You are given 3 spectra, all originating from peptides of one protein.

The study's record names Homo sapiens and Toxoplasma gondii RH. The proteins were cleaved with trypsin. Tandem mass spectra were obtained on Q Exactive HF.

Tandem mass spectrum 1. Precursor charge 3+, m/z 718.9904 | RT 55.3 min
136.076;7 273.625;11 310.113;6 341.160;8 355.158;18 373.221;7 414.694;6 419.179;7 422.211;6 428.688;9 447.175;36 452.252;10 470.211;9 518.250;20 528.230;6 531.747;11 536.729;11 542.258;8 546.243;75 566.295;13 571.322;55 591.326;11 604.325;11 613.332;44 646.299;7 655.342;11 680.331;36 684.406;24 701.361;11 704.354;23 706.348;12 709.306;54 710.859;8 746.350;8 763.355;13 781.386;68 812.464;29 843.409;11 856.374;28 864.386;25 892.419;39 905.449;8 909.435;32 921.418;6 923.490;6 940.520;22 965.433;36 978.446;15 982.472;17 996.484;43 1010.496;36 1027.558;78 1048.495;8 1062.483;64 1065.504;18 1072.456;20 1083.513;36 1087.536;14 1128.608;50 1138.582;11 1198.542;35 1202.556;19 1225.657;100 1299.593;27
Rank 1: HGDHVYFTDSSQTNNFGTK (99%)
Assignments:
mz,ion
136.076,immonium Y
273.625,b5²⁺
310.113,b3
355.158,b6²⁺
419.179,a4
428.688,b7²⁺
447.175,b4
452.252,y4
470.211,b8-H2O²⁺
518.250,a5
528.230,b5-H2O
536.729,b9²⁺
542.258,y10²⁺
546.243,b5
566.295,y5
680.331,y6
709.306,b6
781.386,y7
856.374,b7
892.419,y8-NH3
909.435,y8
996.484,y9
1065.504,y10-H2O
1072.456,b9
1083.513,y10
1198.542,y11
1299.593,y12

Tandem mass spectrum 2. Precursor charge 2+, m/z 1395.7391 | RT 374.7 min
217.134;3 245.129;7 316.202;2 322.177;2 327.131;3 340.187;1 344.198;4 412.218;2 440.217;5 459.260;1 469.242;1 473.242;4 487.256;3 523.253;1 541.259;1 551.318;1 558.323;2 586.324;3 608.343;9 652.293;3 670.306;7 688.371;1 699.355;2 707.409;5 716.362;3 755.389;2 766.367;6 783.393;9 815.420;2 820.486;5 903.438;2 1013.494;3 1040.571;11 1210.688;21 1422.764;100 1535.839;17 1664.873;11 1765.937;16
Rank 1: ELPFVPDNITELPDGLGYLVGSAFVK (99%)
Assignments:
mz,ion
217.134,int PF-CO
245.129,int PF
322.177,b3-H2O
327.131,int PDN
340.187,b3
344.198,int PFV
440.217,int PDNI
459.260,a4
469.242,b4-H2O
487.256,b4
541.259,int PDNIT
551.318,y5
586.324,b5
608.343,y6
670.306,int PDNITE
707.409,y7
820.486,y8
1040.571,y10
1210.688,y12
1422.764,y14
1535.839,y15
1664.873,y16
1765.937,y17

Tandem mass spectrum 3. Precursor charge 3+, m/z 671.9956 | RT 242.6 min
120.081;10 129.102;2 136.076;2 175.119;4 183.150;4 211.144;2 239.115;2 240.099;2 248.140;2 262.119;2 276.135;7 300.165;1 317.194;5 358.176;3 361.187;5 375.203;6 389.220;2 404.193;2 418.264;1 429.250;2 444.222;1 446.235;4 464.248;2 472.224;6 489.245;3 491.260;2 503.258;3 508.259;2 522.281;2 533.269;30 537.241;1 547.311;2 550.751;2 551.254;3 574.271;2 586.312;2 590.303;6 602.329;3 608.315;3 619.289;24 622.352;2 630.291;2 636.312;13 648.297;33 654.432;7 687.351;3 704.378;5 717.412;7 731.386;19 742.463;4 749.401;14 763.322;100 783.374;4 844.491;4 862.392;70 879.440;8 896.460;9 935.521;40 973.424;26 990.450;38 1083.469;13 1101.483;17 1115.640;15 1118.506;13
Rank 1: QFVNFLFQQVDDSEAAR (99%)
Assignments:
mz,ion
120.081,immonium F
175.119,y1
248.140,a2
262.119,int NF
276.135,b2
300.165,y3-NH3
317.194,y3
358.176,b3-NH3
361.187,int FVN
375.203,b3
389.220,int LFQ
404.193,int FQQ
446.235,y4
472.224,b4-NH3
489.245,b4
508.259,int FVNF
533.269,y5
550.751,y10-H2O²⁺
551.254,y10-H2O²⁺ 13C
619.289,b5-NH3
630.291,y6-H2O
636.312,b5
648.297,y6
731.386,b6-H2O
749.401,b6
763.322,y7
862.392,y8
879.440,b7-NH3
896.460,b7
973.424,y9-NH3
990.450,y9
1101.483,y10-NH3
1118.506,y10

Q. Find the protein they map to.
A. Strictosidine synthase domain-containing protein (BN1205_083340, B9QE17, Toxoplasma gondii).

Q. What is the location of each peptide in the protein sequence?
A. QFVNFLFQQVDDSEAAR (28-44), HGDHVYFTDSSQTNNFGTK (204-222), ELPFVPDNITELPDGLGYLVGSAFVK (296-321).

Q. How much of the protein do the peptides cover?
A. They cover 62 of 456 residues (14%).